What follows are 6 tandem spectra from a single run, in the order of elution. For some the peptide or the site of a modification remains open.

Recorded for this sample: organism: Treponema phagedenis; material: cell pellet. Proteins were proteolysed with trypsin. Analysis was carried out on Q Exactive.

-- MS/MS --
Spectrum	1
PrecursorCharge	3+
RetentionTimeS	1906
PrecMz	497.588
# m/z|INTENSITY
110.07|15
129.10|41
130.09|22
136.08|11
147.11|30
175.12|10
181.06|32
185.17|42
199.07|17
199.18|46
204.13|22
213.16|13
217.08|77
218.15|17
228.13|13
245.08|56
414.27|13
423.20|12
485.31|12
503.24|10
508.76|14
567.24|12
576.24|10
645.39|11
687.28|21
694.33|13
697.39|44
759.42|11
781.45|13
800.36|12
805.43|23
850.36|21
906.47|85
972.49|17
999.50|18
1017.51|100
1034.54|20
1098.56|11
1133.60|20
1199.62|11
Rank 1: DELVQTC[Carbamidomethyl]K[Carbamidomethyl]EIAK
How sure: 0.70
Alternatives: anything else, probability 0.30
Measured neutral mass: 1489.742 Da
Peaks accounted for:
y1-H2O 129.10
y1-NH3 130.09
y1 147.11
int. LV-CO 185.17
int. LV 213.16
a2 217.08
y2 218.15
int. VQ 228.13
b2 245.08
y8-H2O++ 508.76
int. TC[Carbamidomethyl]K[Carbamidomethyl]E 576.24
y5 645.39
y6 805.43
y7 906.47
y8-NH3 1017.51
y8 1034.54
y9 1133.60

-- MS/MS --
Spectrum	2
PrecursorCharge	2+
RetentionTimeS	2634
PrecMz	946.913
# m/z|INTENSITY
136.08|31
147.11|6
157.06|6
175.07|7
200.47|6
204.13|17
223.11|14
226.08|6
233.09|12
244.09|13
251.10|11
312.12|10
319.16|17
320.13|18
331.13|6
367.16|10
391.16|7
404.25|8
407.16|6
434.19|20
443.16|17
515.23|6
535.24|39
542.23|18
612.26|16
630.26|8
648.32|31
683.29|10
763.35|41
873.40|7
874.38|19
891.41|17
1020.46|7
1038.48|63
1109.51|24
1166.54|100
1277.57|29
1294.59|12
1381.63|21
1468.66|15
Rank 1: YSSSSSQGAFQDLTDN[Deamidated]GK
How sure: 0.99
Theoretical neutral mass: 1891.8072 Da | Cleavages seen: 15 of 17 | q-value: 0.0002 | Measured neutral mass: 1891.811 Da | Stretches of unproven order: Y1-S2
Peaks accounted for:
imm Y 136.08
y1 147.11
int. SS-H2O 157.06
int. SS 175.07
y2 204.13
a2 223.11
b2-H2O 233.09
int. QD 244.09
b2 251.10
y3 319.16
b3-H2O 320.13
int. FQD 391.16
b4-H2O 407.16
y4 434.19
y5 535.24
y6 648.32
y7 763.35
y8-H2O 873.40
y8-NH3 874.38
y8 891.41
y9-H2O 1020.46
y9 1038.48
y10 1109.51
y11 1166.54
y12-NH3 1277.57
y12 1294.59
y13 1381.63
y14 1468.66

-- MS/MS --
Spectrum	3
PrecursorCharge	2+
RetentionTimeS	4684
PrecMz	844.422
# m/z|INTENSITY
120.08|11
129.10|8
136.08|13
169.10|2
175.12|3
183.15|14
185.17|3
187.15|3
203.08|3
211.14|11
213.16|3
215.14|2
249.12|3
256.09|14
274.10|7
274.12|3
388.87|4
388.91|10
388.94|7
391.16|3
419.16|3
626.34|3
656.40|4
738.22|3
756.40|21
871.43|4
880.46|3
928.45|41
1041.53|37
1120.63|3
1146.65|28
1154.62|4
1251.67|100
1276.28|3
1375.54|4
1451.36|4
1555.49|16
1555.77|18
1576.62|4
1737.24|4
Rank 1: N[Deamidated]GTYPIIGDFYAVTR
How sure: 0.90
Theoretical neutral mass: 1686.8253 Da | Cleavages seen: 8 of 14 | Measured neutral mass: 1686.829 Da | Stretches of unproven order: N1-T3, F10-T14
Peaks accounted for:
imm F 120.08
imm Y 136.08
y1 175.12
int. PI-CO 183.15
int. PI 211.14
b3-H2O 256.09
b3 274.10
b4-H2O 419.16
y11++ 626.34
y6 756.40
y7 871.43
y8 928.45
y9 1041.53
y10 1154.62
y11 1251.67
y14-NH3 1555.77

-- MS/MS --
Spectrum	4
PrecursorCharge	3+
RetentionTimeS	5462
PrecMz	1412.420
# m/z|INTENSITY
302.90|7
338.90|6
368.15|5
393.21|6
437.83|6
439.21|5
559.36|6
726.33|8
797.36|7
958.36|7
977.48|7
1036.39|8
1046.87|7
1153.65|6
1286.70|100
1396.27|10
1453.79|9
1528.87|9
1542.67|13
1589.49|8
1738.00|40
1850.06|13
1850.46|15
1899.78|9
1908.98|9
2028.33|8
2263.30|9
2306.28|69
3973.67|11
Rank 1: ISLGYPDEAAELAILQEDPAASELPLLKPLVSESDILASR at M+1
How sure: 0.60
Alternatives: anything else, probability 0.40
Measured neutral mass: 4234.238 Da (M+1 peak)
Peaks accounted for:
y5 559.36
y9 977.48
y22++ 1153.65
y12 1286.70
y26++ 1396.27
y16 1738.00
y22 2306.28

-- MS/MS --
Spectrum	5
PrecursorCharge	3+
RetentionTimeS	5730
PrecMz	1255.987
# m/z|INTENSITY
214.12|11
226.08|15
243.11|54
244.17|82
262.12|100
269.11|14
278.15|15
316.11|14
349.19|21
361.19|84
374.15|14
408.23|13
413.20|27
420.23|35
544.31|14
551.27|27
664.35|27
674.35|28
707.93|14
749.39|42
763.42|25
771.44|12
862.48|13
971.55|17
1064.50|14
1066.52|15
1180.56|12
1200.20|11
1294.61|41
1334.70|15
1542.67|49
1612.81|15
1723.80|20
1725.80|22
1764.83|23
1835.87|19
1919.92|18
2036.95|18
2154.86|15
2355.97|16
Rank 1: NQM[Oxidation]PSLDVSGLPNLTILFC[Carbamidomethyl]GYNQLTSLNISNVPK at M+2
How sure: 0.40
Alternatives: anything else, probability 0.60
Measured neutral mass: 3764.939 Da (M+2 peak)
Peaks accounted for:
b2-NH3 226.08
b2 243.11
y2 244.17
y5 544.31
y7 771.44
y9 971.55

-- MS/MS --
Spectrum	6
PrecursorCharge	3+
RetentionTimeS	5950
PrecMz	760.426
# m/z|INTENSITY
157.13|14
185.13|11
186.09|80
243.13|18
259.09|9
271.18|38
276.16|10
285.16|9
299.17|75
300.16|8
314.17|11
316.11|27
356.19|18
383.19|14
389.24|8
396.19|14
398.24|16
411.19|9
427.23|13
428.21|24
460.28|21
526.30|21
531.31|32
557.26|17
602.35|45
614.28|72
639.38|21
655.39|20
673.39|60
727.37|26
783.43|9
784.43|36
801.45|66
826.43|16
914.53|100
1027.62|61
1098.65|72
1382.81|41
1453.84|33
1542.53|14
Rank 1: [Carbamyl]-AAIEEGIVAGGGLALIQAAAALEK
How sure: 0.85
Alternatives: anything else, probability 0.15
Theoretical neutral mass: 2278.2533 Da | Cleavages seen: 18 of 23 | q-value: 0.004 | Measured neutral mass: 2278.256 Da | Stretches of unproven order: A1-A2, G10-L13, E23-K24
Peaks accounted for:
int. AI-CO 157.13
int. AI 185.13
b2 186.09
int. IE 243.13
int. EE 259.09
a3 271.18
y2 276.16
int. VAGG 285.16
b3 299.17
int. EGI 300.16
int. AIE 314.17
int. EEG 316.11
y3 389.24
b4 428.21
y4 460.28
y5 531.31
b5 557.26
y6 602.35
b6 614.28
y7 673.39
b7 727.37
y8-H2O 783.43
y8-NH3 784.43
y8 801.45
b8 826.43
y9 914.53
y10 1027.62
y11 1098.65
y15 1382.81
y16 1453.84